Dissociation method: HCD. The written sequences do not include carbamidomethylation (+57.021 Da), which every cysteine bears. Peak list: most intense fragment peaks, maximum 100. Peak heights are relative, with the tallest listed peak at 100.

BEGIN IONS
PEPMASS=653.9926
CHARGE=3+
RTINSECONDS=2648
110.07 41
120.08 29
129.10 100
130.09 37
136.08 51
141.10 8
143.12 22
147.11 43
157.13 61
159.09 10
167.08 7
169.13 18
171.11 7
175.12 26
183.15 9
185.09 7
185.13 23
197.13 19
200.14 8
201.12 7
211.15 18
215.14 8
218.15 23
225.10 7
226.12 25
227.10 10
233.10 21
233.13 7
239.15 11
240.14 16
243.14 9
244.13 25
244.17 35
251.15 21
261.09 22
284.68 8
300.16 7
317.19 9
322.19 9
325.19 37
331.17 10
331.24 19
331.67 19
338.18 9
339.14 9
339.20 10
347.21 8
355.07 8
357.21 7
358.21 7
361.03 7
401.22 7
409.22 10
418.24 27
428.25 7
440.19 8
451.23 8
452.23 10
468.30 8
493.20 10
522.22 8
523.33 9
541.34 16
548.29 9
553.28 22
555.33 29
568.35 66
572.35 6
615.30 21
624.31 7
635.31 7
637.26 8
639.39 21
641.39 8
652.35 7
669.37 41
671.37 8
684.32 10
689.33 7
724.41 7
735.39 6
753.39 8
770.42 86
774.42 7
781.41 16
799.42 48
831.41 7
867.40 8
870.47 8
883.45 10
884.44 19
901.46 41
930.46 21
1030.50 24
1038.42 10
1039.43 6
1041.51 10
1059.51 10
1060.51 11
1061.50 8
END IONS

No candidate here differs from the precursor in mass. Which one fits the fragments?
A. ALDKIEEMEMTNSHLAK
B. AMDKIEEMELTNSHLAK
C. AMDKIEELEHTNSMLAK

A fits best.

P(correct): 0.99
Peak annotations: imm. H = 110.07, y1-H2O = 129.10, y1-NH3 = 130.09, y1 = 147.11, a2 = 157.13, b2 = 185.13, y2-H2O = 200.14, y2-NH3 = 201.12, y2 = 218.15, b3 = 300.16, int. HLA = 322.19, y3 = 331.24, int. SHL = 338.18, int. NSH = 339.14, int. LDK = 357.21, int. SHLA = 409.22, b4 = 428.25, int. TNSH = 440.19, y8^2 = 451.23, y4 = 468.30, b5-H2O = 523.33, b5 = 541.34, y5 = 555.33, y6-NH3 = 652.35, y6 = 669.37, y7-NH3 = 753.39, y7 = 770.42, b7-H2O = 781.41, b7 = 799.42, y8-H2O = 883.45, y8-NH3 = 884.44, y8 = 901.46, b8 = 930.46, y9 = 1030.50, b9-H2O = 1041.51, b9 = 1059.51, b9 13C = 1060.51